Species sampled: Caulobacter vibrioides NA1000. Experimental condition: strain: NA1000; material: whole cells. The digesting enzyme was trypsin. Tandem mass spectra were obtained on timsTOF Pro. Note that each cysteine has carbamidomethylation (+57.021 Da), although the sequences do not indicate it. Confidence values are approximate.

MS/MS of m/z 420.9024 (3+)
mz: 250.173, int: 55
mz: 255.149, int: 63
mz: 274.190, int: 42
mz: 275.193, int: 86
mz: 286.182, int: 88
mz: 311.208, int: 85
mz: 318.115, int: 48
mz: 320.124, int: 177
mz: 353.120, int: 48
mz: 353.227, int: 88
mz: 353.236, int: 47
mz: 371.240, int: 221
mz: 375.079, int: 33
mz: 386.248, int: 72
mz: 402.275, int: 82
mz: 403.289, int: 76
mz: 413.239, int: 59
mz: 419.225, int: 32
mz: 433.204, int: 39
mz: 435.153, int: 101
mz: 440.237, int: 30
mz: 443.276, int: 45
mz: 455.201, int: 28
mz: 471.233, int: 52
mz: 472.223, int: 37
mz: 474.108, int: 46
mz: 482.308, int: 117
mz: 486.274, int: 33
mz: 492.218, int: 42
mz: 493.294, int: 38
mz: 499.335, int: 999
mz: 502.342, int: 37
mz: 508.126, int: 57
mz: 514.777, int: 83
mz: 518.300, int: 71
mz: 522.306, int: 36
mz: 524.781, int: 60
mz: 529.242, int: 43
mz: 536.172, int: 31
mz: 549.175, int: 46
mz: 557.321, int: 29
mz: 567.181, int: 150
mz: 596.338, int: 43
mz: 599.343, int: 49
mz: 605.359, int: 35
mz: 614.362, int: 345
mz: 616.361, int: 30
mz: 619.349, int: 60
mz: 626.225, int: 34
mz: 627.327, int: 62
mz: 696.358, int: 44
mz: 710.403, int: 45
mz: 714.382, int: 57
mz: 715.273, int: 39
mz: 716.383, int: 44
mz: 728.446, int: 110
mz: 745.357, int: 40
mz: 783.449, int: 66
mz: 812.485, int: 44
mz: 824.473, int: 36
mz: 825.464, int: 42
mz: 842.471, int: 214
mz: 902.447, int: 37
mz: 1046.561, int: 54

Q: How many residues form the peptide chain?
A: The peptide has 11 residues.

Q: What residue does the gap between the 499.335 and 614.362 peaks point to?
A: Observed 115.027, residue mass 115.027, matched to aspartate (D).

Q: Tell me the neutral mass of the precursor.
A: 1259.685 Da [(m/z − 1.00728) × 3].

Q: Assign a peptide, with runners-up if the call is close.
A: TIGFDIDPVRK
Match confidence: secure

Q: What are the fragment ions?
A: 499.335: y4, 250.173: y4(2+), 614.362: y5, 842.471: y7, 1046.561: y9, 419.225: b4, 482.308: y4-17, 514.777: y9-18(2+), 320.124: GFD internal, 353.227: PVR internal, 433.204: IGFD internal

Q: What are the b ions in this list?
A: b4.

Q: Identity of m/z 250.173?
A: At m/z 250.173: y4(2+), corresponding to the last 4 residues (PVRK), charge 2+.

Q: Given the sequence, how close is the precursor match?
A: With a calculated m/z of 420.9031, the error comes to -1.6 ppm.